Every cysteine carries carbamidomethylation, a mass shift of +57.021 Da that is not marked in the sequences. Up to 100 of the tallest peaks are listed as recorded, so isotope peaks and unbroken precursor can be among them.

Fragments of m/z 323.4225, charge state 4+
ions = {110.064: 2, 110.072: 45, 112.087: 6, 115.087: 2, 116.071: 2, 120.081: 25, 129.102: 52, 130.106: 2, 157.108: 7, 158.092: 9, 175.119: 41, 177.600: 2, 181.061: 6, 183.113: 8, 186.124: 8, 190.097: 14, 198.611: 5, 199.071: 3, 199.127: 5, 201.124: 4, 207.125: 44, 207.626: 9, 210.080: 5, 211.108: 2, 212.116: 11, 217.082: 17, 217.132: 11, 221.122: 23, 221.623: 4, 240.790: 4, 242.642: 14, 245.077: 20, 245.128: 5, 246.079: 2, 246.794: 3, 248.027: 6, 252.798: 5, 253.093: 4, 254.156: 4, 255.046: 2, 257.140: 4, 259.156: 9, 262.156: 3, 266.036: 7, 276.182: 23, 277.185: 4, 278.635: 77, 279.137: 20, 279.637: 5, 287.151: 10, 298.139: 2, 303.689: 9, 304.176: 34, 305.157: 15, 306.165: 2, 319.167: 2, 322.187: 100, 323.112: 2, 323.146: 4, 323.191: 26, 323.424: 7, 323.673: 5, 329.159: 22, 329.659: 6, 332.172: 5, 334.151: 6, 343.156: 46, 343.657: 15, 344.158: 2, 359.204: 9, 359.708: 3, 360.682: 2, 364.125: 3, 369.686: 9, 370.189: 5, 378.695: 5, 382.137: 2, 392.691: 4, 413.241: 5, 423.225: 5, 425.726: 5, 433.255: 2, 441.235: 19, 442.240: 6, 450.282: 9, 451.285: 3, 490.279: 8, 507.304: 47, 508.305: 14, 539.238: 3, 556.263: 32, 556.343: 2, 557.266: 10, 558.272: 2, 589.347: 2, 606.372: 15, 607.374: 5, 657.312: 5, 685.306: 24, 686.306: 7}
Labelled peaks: 175.119: y1 +R, 450.282: y3 +KF, 507.304: y4 +G, 254.156: y4^2, 606.372: y5 +V, 303.689: y5^2, 425.726: y7^2 +DE, 304.176: b2 +RF, 441.235: b3 +H, 221.122: b3^2, 556.263: b4 +D, 278.635: b4^2, 685.306: b5 +E, 343.156: b5^2, 392.691: b6^2 +V, 157.108: y1-H2O, 158.092: y1-NH3, 305.157: y2-NH3, 433.255: y3-NH3, 217.132: y3-NH3^2, 490.279: y4-NH3, 589.347: y5-NH3, 359.204: y6-H2O^2, 287.151: b2-NH3, 423.225: b3-H2O, 212.116: b3-H2O^2, 539.238: b4-NH3, 334.151: b5-H2O^2, 276.182: a2, 413.241: a3, 657.312: a5, 319.167: parent-NH3^4, 323.424: parent^4, 186.124: int. GK, 217.082: int. DE-CO, 245.077: int. DE, 253.093: int. HD, 364.125: int. HDE-H2O, 382.137: int. HDE, 110.072: immonium H, 112.087: immonium R-NH3, 120.081: immonium F, 221.623: b3^2 13C, 246.079: int. DE 13C, 277.185: a2 13C, 279.137: b4^2 13C, 279.637: b4^2 13C2, 323.673: parent^4 13C, 343.657: b5^2 13C, 344.158: b5^2 13C2, 359.708: y6-H2O^2 13C, 442.240: b3 13C, 451.285: y3 13C, 508.305: y4 13C, 557.266: b4 13C, 558.272: b4 13C2, 607.374: y5 13C, 686.306: b5 13C
Sequence: RFHDEVGKFR
ID confidence: 0.70
Other possibilities: RFHN[Deamidated]EVGKFR [0.20]
More than one sequence is compatible with the scan.
Observed mass: 1289.661 Da

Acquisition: Sample: Homo sapiens. Protein digestion was performed with trypsin. Fragmented using HCD.